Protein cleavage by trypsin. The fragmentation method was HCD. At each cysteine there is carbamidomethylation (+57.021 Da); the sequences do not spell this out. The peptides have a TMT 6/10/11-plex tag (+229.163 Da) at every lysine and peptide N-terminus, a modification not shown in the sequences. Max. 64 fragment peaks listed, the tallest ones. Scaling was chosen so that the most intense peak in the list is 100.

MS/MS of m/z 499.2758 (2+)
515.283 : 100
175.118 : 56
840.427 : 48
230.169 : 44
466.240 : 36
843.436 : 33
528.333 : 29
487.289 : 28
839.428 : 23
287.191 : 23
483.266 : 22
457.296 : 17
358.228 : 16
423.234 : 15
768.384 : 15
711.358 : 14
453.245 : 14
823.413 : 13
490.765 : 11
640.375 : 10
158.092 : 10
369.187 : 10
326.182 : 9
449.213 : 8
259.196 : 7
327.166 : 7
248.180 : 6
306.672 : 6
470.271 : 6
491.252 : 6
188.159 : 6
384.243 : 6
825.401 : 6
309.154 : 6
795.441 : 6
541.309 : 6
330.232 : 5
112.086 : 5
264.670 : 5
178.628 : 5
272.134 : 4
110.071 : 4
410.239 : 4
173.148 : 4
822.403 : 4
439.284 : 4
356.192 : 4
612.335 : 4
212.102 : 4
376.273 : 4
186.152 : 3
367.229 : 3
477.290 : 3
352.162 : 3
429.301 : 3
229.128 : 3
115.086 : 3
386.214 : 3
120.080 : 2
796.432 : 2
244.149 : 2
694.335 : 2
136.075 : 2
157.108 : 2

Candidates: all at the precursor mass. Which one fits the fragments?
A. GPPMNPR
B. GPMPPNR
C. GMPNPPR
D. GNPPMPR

B. b and y ions matched: 6 for A, 8 for B, 5 for C and 3 for D.

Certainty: 0.95
Explained peaks:
* 175.118 = y1 +R
* 386.214 = y3 +PN
* 483.266 = y4 +P
* 711.358 = y6 +PM
* 287.191 = b1 +G
* 384.243 = b2 +P
* 515.283 = b3 +M
* 612.335 = b4 +P
* 157.108 = y1-H2O
* 158.092 = y1-NH3
* 272.134 = y2-NH3
* 369.187 = y3-NH3
* 466.240 = y4-NH3
* 694.335 = y6-NH3
* 259.196 = a1
* 487.289 = a3
* 490.765 = prec-NH3^2
* 212.102 = int PN
* 309.154 = int PPN
* 112.086 = imm. R-NH3
* 230.169 = whole tag